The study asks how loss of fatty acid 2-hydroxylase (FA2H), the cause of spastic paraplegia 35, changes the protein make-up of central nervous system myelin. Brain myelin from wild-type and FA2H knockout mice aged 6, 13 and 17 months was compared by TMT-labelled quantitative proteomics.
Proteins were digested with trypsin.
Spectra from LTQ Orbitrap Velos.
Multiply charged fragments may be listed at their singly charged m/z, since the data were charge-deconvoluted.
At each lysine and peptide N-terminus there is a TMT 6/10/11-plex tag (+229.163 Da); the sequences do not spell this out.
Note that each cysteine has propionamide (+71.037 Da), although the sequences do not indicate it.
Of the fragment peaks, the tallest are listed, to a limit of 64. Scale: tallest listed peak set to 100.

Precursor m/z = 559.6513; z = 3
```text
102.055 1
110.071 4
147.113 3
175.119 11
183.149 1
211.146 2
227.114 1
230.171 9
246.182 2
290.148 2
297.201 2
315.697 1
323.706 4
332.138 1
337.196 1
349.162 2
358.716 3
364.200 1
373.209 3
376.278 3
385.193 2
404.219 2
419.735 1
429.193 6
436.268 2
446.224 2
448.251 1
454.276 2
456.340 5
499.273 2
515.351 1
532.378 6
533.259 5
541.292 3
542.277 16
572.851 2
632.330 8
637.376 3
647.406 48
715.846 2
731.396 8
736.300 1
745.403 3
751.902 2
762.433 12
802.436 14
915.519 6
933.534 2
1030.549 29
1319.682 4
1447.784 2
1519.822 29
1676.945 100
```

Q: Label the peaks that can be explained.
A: y1 +K (376.278); y2 +R (532.378); y3 +D (647.406); y4 +N(deam) (762.433); y8++ (572.851); y9++ +E (637.376); b1 +C (404.219); b2 +E (533.259); b3 +V (632.330); b4 +V (731.396); b5 +A (802.436); b6 +L (915.519); b7 +N(deam) (1030.549); y2-NH3 (515.351); y3-NH3++ (315.697); y4-NH3 (745.403); y4-NH3++ (373.209); precursor (1676.945); imm(E) (102.055); cleaved tag (230.171)

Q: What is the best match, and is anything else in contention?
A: CEVVALN(deam)DRK
Probability: 99%

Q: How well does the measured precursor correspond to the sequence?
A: The calculated m/z comes out at 559.6517, for an error of -0.7 ppm.

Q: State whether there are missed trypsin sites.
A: 1, located after R9.

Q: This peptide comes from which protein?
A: Junctional adhesion molecule C (Jam3, Q9D8B7), residues 115 to 124.